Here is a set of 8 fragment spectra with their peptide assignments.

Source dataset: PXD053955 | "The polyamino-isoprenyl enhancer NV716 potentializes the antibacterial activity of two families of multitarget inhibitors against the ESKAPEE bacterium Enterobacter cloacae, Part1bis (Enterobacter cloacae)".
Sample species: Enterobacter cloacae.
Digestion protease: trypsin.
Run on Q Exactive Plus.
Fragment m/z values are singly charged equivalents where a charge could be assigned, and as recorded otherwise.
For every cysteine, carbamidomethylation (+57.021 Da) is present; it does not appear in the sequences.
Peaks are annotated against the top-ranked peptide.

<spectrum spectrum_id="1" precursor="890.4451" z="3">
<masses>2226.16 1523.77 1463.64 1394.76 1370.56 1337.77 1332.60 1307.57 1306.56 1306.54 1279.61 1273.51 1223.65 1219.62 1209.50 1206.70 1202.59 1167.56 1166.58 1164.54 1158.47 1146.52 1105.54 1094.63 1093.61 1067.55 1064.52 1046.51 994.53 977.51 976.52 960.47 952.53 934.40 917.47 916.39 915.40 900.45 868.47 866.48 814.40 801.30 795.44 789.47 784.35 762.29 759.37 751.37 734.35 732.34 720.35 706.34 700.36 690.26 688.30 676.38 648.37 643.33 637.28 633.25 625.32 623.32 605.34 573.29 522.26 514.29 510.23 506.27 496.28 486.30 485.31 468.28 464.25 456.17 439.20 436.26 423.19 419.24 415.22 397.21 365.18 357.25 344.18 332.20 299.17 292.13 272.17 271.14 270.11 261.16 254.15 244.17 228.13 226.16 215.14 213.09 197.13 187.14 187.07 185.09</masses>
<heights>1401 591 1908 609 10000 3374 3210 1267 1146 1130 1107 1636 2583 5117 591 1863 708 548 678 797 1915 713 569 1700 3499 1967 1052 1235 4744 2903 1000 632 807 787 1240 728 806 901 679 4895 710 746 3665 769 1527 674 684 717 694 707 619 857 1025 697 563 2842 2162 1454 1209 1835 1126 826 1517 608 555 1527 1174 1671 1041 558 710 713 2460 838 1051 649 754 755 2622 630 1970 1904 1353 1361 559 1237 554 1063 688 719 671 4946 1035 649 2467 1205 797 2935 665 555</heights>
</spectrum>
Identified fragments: {"244.17": "y2 +PK", "357.25": "y3 +L", "485.31": "y4 +Q", "648.37": "y5 +Y", "795.44": "y6 +F", "866.48": "y7 +A", "994.53": "y8 +Q", "1093.61": "y9 +V", "1206.70": "y10 +I", "1394.76": "y12 +GM", "215.14": "b2 +TL", "344.18": "b3 +E", "415.22": "b4 +A", "514.29": "b5 +V", "643.33": "b6 +E", "700.36": "b7 +G", "960.47": "b9 +PY", "1146.52": "b11 +GE", "1332.60": "b13 +EG", "1463.64": "b14 +M", "226.16": "y2-18", "977.51": "y8-17", "197.13": "b2-18", "397.21": "b4-18", "496.28": "b5-18", "625.32": "b6-18", "187.14": "a2", "486.30": "a5", "299.17": "internal-VQA", "439.20": "internal-FYQ", "510.23": "internal-QAFY", "633.25": "internal-PYGEEG"}
Best match: TLEAVEGPYGEEGMIVQAFYQLPK
Reliability: 0.99
Alternatives: none
Precursor error: +1.5 ppm

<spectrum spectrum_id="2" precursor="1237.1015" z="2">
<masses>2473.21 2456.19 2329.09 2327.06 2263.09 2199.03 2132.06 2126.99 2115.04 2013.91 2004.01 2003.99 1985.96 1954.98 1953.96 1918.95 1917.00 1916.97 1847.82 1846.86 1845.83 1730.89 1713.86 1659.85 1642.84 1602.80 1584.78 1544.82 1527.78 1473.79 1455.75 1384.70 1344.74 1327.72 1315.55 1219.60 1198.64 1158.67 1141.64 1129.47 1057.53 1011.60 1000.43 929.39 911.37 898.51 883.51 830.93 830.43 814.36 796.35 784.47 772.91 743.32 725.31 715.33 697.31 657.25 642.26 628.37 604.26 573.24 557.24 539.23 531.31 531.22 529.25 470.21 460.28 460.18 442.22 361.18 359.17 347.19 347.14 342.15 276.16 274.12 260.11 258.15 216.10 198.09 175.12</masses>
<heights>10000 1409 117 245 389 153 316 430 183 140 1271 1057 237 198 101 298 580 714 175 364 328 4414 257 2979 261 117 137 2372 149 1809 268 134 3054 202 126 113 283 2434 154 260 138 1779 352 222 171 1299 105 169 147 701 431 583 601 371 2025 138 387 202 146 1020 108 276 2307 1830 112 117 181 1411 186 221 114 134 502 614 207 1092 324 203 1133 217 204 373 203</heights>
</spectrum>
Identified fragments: {"276.16": "y2 +EK", "347.19": "y3 +A", "460.28": "y4 +L", "531.31": "y5 +A", "628.37": "y6 +P", "784.47": "y7 +R", "898.51": "y8 +N", "1011.60": "y9 +L", "1158.67": "y10 +F", "1344.74": "y11 +W", "1473.79": "y12 +E", "1544.82": "y13 +A", "772.91": "y13^2+", "1659.85": "y14 +D", "830.43": "y14^2+", "1730.89": "y15 +A", "1916.97": "y16 +W", "2003.99": "y17 +S", "2132.06": "y18 +Q", "2263.09": "y19 +M", "342.15": "b3 +[-17.0265]-QVM", "470.21": "b4 +Q", "557.24": "b5 +S", "743.32": "b6 +W", "814.36": "b7 +A", "929.39": "b8 +D", "1000.43": "b9 +A", "1129.47": "b10 +E", "1315.55": "b11 +W", "1845.83": "b15", "2013.91": "b17 +PA", "2126.99": "b18 +L", "2327.06": "b20 +AE", "258.15": "y2-18", "1141.64": "y10-17", "1327.72": "y11-17", "1455.75": "y12-18", "1527.78": "y13-17", "1642.84": "y14-17", "1713.86": "y15-17", "1985.96": "y17-18", "2115.04": "y18-17", "1057.53": "y18-18^2+", "539.23": "b5-18", "725.31": "b6-18", "796.35": "b7-18", "911.37": "b8-18", "529.25": "a5", "2473.21": "precursor", "198.09": "internal-QS-18", "216.10": "internal-QS", "260.11": "internal-MQ", "274.12": "internal-SW", "347.14": "internal-MQS", "359.17": "internal-VMQ", "460.18": "internal-SWAD"}
Best match: [-17.0265]-QVMQSWADAEWFLNRPALAEK
Reliability: 0.99
Alternatives: none
Precursor error: -0.5 ppm

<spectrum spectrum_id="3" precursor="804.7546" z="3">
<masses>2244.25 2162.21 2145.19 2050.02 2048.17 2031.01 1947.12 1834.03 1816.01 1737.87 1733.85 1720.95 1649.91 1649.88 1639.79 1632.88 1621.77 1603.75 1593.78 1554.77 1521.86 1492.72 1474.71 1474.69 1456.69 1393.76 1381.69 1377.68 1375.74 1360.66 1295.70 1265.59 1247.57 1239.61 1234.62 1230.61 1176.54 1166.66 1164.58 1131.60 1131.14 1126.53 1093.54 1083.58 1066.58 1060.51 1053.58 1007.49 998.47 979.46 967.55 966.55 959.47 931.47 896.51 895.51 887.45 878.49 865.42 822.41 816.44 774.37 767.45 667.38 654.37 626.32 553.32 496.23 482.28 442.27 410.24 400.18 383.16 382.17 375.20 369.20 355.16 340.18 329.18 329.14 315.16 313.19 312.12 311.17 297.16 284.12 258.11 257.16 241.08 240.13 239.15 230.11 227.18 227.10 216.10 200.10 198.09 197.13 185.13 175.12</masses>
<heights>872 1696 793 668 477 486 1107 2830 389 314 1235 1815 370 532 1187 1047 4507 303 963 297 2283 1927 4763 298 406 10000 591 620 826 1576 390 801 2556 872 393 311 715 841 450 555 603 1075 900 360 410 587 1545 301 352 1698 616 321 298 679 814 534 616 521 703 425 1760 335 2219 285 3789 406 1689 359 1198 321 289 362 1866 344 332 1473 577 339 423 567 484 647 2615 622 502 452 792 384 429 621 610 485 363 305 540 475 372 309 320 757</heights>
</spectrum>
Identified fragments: {"175.12": "y1 +R", "816.44": "y7", "931.47": "y8 +D", "1060.51": "y9 +E", "1230.61": "y11 +VA", "1093.54": "y20^2+", "227.18": "b2 +LL", "774.37": "b7", "887.45": "b8 +I", "1083.58": "b10 +PV", "2050.02": "b19-18"}
Best match: LLMEETGIPVVVAEDPLTCVAR
Reliability: 0.90
Alternatives: none
Precursor error: -0.8 ppm

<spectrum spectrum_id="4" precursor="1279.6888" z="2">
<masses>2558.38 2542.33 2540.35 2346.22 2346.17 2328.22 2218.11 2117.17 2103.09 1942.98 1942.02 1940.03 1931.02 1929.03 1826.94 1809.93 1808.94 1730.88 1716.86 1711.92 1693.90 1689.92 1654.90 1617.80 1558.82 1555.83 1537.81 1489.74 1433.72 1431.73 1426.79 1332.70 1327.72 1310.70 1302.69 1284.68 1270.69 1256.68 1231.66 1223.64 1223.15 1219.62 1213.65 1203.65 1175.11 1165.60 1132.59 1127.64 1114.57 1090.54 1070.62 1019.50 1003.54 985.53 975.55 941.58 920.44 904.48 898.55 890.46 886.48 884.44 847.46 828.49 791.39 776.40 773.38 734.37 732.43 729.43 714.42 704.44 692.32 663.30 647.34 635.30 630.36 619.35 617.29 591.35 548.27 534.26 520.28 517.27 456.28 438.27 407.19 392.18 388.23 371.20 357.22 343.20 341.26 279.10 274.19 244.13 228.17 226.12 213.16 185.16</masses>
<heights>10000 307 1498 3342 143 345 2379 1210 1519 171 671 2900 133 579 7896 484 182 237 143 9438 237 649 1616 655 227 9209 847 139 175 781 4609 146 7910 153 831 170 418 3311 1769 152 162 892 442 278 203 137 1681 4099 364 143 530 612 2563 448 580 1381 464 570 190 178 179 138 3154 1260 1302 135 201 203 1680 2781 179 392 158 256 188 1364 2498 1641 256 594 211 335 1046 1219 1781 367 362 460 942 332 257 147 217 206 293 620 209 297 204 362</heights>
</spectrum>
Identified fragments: {"274.19": "y2 +VR", "388.23": "y3 +N", "517.27": "y4 +E", "630.36": "y5 +L", "729.43": "y6 +V", "828.49": "y7 +V", "941.58": "y8 +L", "1070.62": "y9 +E", "1127.64": "y10 +G", "1256.68": "y11 +E", "1327.72": "y12 +A", "1426.79": "y13 +V", "1555.83": "y14 +E", "1654.90": "y15 +V", "1711.92": "y16 +G", "1826.94": "y17 +D", "1940.03": "y18 +L", "2103.09": "y19 +Y", "2218.11": "y20 +D", "2346.22": "y21 +K", "1223.15": "y22^2+ +V", "213.16": "b2 +LV", "341.26": "b3 +K", "456.28": "b4 +D", "619.35": "b5 +Y", "732.43": "b6 +L", "847.46": "b7 +D", "904.48": "b8 +G", "1003.54": "b9 +V", "1132.59": "b10 +E", "1231.66": "b11 +V", "1302.69": "b12 +A", "1431.73": "b13 +E", "1617.80": "b15 +GE", "1730.88": "b16 +L", "1929.03": "b18 +VV", "1310.70": "y12-17", "1537.81": "y14-18", "1693.90": "y16-18", "1808.94": "y17-18", "1809.93": "y17-17", "2328.22": "y21-18", "438.27": "b4-18", "714.42": "b6-18", "985.53": "b9-18", "1114.57": "b10-18", "1213.65": "b11-18", "1284.68": "b12-18", "185.16": "a2", "591.35": "a5", "975.55": "a9", "1203.65": "a11", "1270.69": "precursor-18^2+", "2558.38": "precursor", "228.17": "internal-VK", "244.13": "internal-KD", "279.10": "internal-DY", "392.18": "internal-DYL", "407.19": "internal-KDY", "520.28": "internal-KDYL"}
Best match: LVKDYLDGVEVAEGELVVLENVR
Reliability: 0.99
Alternatives: none
Precursor error: -0.3 ppm
Species: Enterobacter cloacae

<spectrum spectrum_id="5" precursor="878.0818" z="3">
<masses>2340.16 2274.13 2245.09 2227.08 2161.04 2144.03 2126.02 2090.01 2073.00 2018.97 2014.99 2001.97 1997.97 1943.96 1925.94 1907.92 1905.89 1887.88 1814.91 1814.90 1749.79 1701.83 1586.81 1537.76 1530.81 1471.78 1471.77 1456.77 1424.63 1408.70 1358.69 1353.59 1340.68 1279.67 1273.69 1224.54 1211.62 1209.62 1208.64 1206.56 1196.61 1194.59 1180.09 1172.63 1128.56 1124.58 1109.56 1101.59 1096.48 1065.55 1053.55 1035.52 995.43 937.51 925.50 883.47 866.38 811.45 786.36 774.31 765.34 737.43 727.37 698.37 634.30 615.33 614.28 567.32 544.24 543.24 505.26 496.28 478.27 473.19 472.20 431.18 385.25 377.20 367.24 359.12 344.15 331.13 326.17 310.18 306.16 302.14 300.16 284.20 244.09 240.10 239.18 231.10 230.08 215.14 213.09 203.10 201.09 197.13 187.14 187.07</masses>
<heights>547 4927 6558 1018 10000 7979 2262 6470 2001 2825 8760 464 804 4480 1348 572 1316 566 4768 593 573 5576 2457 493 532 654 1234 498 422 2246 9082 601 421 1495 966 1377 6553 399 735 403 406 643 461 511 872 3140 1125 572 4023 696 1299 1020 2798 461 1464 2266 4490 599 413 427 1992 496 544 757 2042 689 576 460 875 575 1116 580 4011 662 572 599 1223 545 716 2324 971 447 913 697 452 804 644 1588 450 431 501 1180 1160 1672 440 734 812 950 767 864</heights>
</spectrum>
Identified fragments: {"306.16": "y2 +MR", "377.20": "y3 +A", "505.26": "y4 +Q", "634.30": "y5 +E", "765.34": "y6 +M", "866.38": "y7 +T", "995.43": "y8 +E", "1096.48": "y9 +T", "1224.54": "y10 +Q", "1353.59": "y11 +E", "1424.63": "y12 +A", "1749.79": "y15 +PEV", "1905.89": "y16 +R", "2018.97": "y17 +L", "2090.01": "y18 +A", "2161.04": "y19 +A", "2274.13": "y20 +L", "230.08": "b3 +DGG", "359.12": "b4 +E", "472.20": "b5 +L", "543.24": "b6 +A", "614.28": "b7 +A", "727.37": "b8 +L", "883.47": "b9 +R", "1109.56": "b11 +PE", "1208.64": "b12 +V", "1279.67": "b13 +A", "1408.70": "b14 +E", "1887.88": "y16-18", "2073.00": "y18-17", "2144.03": "y19-17", "1128.56": "y20-18^2+", "331.13": "a4", "187.07": "internal-GE", "201.09": "internal-AE", "203.10": "internal-TE-28", "213.09": "internal-TE-18", "231.10": "internal-TE", "244.09": "internal-GGE", "300.16": "internal-GEL", "326.17": "internal-PEV"}
Best match: DGGELAALRPEVAEQTETMEQAMR
Reliability: 0.99
Alternatives: none
Precursor error: -1.3 ppm
Species: Enterobacter cloacae

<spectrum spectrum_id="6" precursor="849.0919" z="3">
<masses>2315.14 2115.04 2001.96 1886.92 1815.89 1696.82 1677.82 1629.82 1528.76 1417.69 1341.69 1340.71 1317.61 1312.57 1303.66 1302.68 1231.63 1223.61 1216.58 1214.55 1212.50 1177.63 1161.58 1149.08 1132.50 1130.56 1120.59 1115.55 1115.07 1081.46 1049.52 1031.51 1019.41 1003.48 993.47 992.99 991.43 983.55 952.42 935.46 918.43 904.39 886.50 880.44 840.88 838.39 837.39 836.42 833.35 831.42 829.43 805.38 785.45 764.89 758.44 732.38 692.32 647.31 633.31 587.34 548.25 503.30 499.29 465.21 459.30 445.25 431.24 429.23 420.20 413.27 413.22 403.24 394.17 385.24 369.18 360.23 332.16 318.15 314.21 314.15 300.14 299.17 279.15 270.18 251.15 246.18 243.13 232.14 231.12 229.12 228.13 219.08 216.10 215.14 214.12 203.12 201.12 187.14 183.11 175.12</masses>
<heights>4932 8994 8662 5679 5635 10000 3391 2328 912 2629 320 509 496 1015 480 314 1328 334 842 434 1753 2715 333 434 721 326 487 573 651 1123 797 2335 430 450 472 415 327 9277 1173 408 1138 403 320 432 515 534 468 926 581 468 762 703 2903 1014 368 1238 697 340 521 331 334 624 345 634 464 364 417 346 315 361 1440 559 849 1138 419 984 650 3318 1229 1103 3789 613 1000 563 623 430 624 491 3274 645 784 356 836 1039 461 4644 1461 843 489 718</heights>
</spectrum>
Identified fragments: {"246.18": "y2 +VK", "360.23": "y3 +N", "459.30": "y4 +V", "587.34": "y5 +Q", "785.45": "y7 +PT", "886.50": "y8 +T", "983.55": "y9 +P", "1177.63": "y11 +GH", "1340.71": "y12 +Y", "1528.76": "y14 +ST", "764.89": "y14^2+", "1629.82": "y15 +T", "1815.89": "y17 +GE", "1886.92": "y18 +A", "2001.96": "y19 +D", "2115.04": "y20 +L", "2315.14": "y22 +SI", "1223.61": "y23^2+ +M", "231.12": "b2 +VM", "318.15": "b3 +S", "431.24": "b4 +I", "935.46": "y18-17^2+", "1049.52": "y20-17^2+", "1149.08": "y22-18^2+", "300.14": "b3-18", "413.22": "b4-18", "203.12": "a2", "403.24": "a4", "183.11": "internal-SI-18", "201.12": "internal-SI", "214.12": "internal-VN", "219.08": "internal-MS", "228.13": "internal-QV", "229.12": "internal-LD", "314.15": "internal-MSI-18", "314.21": "internal-SIL", "332.16": "internal-MSI", "429.23": "internal-SILD", "445.25": "internal-MSIL"}
Best match: VMSILDAGETSTYGHPTPTQVNVK
Reliability: 0.99
Alternatives: none
Precursor error: +0.3 ppm

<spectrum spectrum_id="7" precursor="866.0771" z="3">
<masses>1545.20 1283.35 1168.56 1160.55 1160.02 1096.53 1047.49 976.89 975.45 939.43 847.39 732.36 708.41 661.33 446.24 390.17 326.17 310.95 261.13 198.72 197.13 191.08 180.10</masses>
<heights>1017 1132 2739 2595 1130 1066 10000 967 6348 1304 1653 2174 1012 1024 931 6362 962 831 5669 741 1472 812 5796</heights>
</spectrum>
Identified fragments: {"446.24": "y4", "661.33": "y6 +SQ", "732.36": "y7 +A", "847.39": "y8 +D", "975.45": "y10 +GA", "1047.49": "y20^2+", "1168.56": "y22^2+ +EI", "261.13": "b2 +LM[+15.9949]", "390.17": "b3 +E", "939.43": "y18-17^2+", "197.13": "b2-64", "326.17": "b3-64"}
Best match: LM[+15.9949]EIAQQQHAQQQAGADASQNNAK
Reliability: 0.90
Alternatives: none
Precursor error: -0.0 ppm
Species: Enterobacter cloacae

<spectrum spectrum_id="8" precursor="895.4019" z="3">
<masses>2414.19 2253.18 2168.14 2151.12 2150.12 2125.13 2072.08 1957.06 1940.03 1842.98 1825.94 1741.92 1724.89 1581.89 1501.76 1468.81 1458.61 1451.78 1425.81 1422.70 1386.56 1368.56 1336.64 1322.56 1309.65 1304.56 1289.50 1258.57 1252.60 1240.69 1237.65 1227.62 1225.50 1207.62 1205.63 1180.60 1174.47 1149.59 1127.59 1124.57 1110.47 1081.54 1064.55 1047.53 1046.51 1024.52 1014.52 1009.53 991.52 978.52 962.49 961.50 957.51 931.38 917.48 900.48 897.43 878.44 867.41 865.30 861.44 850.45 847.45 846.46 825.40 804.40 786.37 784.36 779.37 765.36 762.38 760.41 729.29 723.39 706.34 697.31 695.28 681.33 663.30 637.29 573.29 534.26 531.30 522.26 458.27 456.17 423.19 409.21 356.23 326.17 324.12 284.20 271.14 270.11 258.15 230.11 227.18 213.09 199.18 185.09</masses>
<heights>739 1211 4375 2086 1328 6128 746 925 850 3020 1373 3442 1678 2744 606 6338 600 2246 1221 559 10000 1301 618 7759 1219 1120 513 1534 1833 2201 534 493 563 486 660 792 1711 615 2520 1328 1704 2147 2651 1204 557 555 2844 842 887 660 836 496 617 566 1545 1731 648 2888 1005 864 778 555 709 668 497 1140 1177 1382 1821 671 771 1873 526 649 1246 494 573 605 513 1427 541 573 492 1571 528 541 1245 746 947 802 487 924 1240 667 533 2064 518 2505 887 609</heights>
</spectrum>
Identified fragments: {"423.19": "y3 +M[+15.9949]EK", "522.26": "y4 +V", "637.29": "y5 +D", "784.36": "y6 +F", "931.38": "y7 +M[+15.9949]", "1174.47": "y10 +GGE", "1289.50": "y11 +D", "1386.56": "y12 +P", "729.29": "y13^2+ +A", "271.14": "b3 +VGN", "531.30": "b5 +IF", "804.40": "b8 +SAD", "917.48": "b9 +L", "1064.55": "b10 +F", "1227.62": "b11 +Y", "258.15": "y2-18", "458.27": "y4-64", "573.29": "y5-64", "1110.47": "y10-64", "1225.50": "y11-64", "1322.56": "y12-64", "1368.56": "y12-18", "697.31": "y13-64^2+", "786.37": "b8-18", "1047.53": "b10-17", "270.11": "internal-PDG", "456.17": "internal-PDGGE"}
Best match: VGNIFSADLFYAPDGGEM[+15.9949]FDVM[+15.9949]EK
Reliability: 0.99
Alternatives: none
Precursor error: +0.6 ppm
Species: Enterobacter cloacae